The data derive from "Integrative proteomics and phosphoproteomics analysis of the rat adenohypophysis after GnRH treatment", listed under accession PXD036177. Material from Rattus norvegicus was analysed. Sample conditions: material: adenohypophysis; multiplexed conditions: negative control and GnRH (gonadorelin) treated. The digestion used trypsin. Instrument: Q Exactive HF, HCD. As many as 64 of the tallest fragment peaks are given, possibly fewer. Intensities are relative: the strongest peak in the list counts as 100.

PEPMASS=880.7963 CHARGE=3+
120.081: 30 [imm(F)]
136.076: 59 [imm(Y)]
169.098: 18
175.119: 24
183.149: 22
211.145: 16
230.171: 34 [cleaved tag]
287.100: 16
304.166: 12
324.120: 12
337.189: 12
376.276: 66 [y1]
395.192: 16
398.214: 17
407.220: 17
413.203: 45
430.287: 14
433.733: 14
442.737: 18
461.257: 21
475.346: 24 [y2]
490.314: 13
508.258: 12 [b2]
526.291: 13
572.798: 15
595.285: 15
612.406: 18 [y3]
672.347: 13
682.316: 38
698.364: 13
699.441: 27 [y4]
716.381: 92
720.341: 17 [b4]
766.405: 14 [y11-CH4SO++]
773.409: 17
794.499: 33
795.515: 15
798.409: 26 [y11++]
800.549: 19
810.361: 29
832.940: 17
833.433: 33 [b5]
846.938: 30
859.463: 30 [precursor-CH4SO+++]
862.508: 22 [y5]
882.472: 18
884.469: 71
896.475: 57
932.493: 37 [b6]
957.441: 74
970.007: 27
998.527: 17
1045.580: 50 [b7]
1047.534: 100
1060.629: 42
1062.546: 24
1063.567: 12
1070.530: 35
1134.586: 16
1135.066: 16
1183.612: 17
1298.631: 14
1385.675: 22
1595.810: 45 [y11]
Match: [+229.1629]-DYPDLVLPNFDM[+15.9949]LYSHVK[+229.1629]
P(correct): 0.99
Mods: a TMT 6/10/11-plex tag on the N-terminus, oxidation on M12 and a TMT 6/10/11-plex tag on K18
Formula: C117[13C]8H188N24[15N]2O34S
Monoisotopic mass: 2639.3711 Da
Error: -1.5 ppm
Bond coverage: 10 of 17
Order not shown by the fragments: D1-Y2, P3-D4, P8-L13